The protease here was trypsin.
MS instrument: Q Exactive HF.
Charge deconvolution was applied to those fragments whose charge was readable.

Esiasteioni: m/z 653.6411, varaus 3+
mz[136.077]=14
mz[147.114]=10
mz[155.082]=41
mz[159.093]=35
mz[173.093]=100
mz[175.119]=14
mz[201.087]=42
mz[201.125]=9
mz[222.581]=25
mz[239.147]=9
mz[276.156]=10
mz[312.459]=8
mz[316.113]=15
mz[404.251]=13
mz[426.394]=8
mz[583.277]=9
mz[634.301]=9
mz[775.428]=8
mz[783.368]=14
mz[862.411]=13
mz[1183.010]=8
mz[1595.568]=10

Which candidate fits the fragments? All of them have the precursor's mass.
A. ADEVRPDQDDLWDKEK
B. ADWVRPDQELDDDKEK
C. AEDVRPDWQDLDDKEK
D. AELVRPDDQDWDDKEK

C (AEDVRPDWQDLDDKEK).

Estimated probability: 0.99
Annotation: {"y1": 147.114, "imm(W)": 159.093, "a2": 173.093, "b2": 201.087, "y2": 276.156, "b3": 316.113, "y3": 404.251, "y5": 634.301, "b7": 783.368, "y7": 862.411}